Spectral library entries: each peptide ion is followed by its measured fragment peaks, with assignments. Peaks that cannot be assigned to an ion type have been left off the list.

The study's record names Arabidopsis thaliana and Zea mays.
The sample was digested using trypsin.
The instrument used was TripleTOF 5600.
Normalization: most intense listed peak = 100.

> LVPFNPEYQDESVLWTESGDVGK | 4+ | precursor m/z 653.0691
{136.078, 27} = imm. Y
{147.113, 16} = y(1)
{159.094, 42} = imm. W
{185.169, 61} = a(2)
{204.138, 19} = y(2)
{213.166, 26} = b(2)
{303.205, 29} = y(3)
{407.155, 23} = internal YQD
{456.224, 23} = internal PFNP
{475.245, 32} = y(5)
{562.284, 100} = y(6)
{571.319, 16} = b(5)
{633.252, 30} = internal PEYQD
{673.311, 19} = y(7)-H2O
{691.327, 70} = y(7)
{792.372, 100} = y(8)
{960.429, 52} = y(9)-H2O
{960.487, 30} = b(8)
{961.400, 17} = y(9)-NH3
{978.431, 51} = y(9)
{979.451, 32} = y(9) 13C
{1073.567, 19} = y(10)-H2O
{1091.525, 34} = y(10)
{1172.629, 11} = y(11)-H2O
{1190.625, 28} = y(11)
{1277.606, 13} = y(12)
{1401.637, 7} = b(12)-H2O
{1521.677, 6} = y(14)
Probability: 0.99